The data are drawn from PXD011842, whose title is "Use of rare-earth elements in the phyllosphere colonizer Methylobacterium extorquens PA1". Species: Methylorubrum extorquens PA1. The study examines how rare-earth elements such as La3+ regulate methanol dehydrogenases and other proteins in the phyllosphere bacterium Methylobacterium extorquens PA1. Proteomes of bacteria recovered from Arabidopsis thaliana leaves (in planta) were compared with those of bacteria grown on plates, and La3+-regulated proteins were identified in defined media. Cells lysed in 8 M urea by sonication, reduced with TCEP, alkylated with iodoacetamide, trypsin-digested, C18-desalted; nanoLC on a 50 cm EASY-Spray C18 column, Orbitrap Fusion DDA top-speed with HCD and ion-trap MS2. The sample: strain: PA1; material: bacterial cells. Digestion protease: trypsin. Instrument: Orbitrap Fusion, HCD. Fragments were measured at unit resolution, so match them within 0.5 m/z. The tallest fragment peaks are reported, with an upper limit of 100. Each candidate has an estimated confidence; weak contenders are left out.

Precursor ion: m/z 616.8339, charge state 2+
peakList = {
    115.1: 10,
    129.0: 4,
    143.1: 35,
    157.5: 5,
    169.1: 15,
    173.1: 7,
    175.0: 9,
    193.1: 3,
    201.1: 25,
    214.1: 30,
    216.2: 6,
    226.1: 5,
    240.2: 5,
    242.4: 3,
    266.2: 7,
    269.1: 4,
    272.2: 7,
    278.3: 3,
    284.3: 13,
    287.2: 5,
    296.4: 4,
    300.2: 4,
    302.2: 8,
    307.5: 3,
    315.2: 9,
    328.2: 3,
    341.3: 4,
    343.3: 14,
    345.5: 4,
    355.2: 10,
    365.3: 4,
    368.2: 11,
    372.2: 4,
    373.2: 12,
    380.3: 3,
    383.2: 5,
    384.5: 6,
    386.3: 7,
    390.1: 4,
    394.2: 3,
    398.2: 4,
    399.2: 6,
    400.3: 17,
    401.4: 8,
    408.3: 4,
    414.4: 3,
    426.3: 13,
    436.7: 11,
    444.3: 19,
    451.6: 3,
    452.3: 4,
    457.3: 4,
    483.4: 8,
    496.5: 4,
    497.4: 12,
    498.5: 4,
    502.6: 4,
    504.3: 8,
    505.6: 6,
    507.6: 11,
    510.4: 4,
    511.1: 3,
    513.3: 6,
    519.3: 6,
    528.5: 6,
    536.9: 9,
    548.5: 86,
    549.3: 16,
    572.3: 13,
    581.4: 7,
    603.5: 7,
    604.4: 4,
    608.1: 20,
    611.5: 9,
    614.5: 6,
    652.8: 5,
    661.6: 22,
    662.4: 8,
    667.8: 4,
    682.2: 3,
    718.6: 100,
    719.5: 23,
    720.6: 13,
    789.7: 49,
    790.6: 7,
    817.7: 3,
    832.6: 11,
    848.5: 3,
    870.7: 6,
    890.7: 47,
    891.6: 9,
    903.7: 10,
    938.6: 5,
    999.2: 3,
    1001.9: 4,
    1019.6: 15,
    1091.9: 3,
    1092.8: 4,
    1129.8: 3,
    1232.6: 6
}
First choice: AAAETAGLPLYR - confident
Modifications: none; Elemental formula: C55H89N15O17; Calculated mass: 1231.6561 Da; Precursor mass error: -2.3 ppm; Matched intensity: 52%; Backbone bonds with an ion: 7 of 11; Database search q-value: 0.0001; Source protein: Enolase (eno, A9W6G9)
Marked peaks: 115.1 a2, 143.1 b2, 315.2 a4, 343.3 b4, 426.3 b5-H2O, 444.3 b5, 497.4 b6-H2O, 498.5 b6-H2O M+1, 510.4 y9(2+), 536.9 y10-H2O(2+), 548.5 y4, 549.3 y4 M+1, 572.3 b7, 608.1 precursor-H2O(2+), 661.6 y5, 662.4 y5 M+1, 718.6 y6, 719.5 y6 M+1, 789.7 y7, 790.6 y7 M+1, 890.7 y8, 891.6 y8 M+1, 1019.6 y9